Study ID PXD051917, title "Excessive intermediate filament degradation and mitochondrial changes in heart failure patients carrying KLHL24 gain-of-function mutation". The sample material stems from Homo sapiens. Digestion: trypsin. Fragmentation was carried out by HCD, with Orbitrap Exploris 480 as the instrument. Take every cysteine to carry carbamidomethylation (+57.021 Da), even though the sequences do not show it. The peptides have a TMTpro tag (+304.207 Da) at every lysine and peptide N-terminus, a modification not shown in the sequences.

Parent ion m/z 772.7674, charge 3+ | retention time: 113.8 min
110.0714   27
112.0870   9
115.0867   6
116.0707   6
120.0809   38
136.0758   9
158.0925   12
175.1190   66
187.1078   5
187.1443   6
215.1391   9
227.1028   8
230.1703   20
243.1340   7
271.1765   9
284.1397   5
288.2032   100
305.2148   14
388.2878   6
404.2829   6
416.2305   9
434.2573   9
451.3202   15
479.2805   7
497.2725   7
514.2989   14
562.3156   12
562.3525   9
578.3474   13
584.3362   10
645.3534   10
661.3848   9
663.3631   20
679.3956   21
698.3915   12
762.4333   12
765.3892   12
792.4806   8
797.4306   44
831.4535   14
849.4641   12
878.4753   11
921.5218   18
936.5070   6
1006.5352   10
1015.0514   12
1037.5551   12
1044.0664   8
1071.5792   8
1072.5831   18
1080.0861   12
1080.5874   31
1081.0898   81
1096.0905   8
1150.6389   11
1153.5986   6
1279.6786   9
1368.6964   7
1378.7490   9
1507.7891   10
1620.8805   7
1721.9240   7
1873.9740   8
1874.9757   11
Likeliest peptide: SSVTLEVELTRPWPELR
How sure: 0.99
Precursor error: -0.3 ppm
Bonds covered: 10 of 16
Protein match: Obscurin (OBSCN, Q5VST9)
Protein positions: 2003-2019
Protein's organism: Homo sapiens
Measured neutral mass: 2315.280 Da
Order taken from the database: S1-S2, V7-E8, L9-R11, P12-W13, P14-E15
Peaks accounted for:
m/z 175.12: y1
m/z 288.20: y2
m/z 514.30: y4
m/z 797.43: y6
m/z 584.34: y9++
m/z 698.39: y11++
m/z 479.28: b2
m/z 578.35: b3
m/z 679.40: b4
m/z 792.48: b5
m/z 921.52: b6
m/z 1015.05: b15++
m/z 158.09: y1-NH3
m/z 271.18: y2-NH3
m/z 497.27: y4-NH3
m/z 936.51: y7-NH3
m/z 1037.56: y8-NH3
m/z 1150.64: y9-NH3
m/z 1279.68: y10-NH3
m/z 1378.75: y11-NH3
m/z 1507.79: y12-NH3
m/z 1620.88: y13-NH3
m/z 1721.92: y14-NH3
m/z 661.38: b4-H2O
m/z 1006.54: b15-NH3++
m/z 187.11: int(SV)
m/z 187.14: int(TL-CO)
m/z 215.14: int(TL)
m/z 227.10: int(PE)
m/z 243.13: int(LE)
m/z 284.14: int(PW)
m/z 112.09: imm(R-NH3)
m/z 305.21: whole tag